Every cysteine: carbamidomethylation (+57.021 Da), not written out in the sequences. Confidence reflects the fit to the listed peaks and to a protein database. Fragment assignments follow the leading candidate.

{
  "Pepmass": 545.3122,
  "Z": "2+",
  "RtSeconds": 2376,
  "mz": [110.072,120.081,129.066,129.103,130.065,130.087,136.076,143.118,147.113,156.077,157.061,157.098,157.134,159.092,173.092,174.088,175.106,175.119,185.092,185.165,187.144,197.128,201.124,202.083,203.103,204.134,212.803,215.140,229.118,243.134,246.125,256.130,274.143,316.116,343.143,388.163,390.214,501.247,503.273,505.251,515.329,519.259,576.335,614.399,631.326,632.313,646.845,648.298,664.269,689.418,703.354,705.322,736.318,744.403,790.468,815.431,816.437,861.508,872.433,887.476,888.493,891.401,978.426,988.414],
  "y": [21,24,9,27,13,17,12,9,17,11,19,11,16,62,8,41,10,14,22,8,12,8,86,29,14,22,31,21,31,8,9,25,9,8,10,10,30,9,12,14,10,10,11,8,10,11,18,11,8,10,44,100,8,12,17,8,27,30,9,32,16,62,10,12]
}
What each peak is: 147.113 -> y1; 576.335 -> y5; 689.418 -> y6; 790.468 -> y7; 861.508 -> y8; 229.118 -> b2; 129.103 -> y1-18; 130.087 -> y1-17; 201.124 -> a2
Leading candidate: DIATLTQTVK
Reliability: firm, 99%
Modified residues: none | Chemical formula: C47H84N12O17 | Calculated mass: 1088.6077 Da | Matched intensity: 20% | Backbone bonds with an ion: 5 of 9 | Source protein: Laminin subunit beta-1 isoform X1 (lamb2l, A0A8M9PDX2) | Taxon: Danio rerio | Order not fixed by the main ion series: D1-I2, T6-V9

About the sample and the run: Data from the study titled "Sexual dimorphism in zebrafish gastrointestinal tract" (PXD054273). The sample is from Danio rerio. Sample conditions: material: gastrointestinal tract. Digestion was done with trypsin. Note that the data were acquired on Q Exactive HF with HCD fragmentation.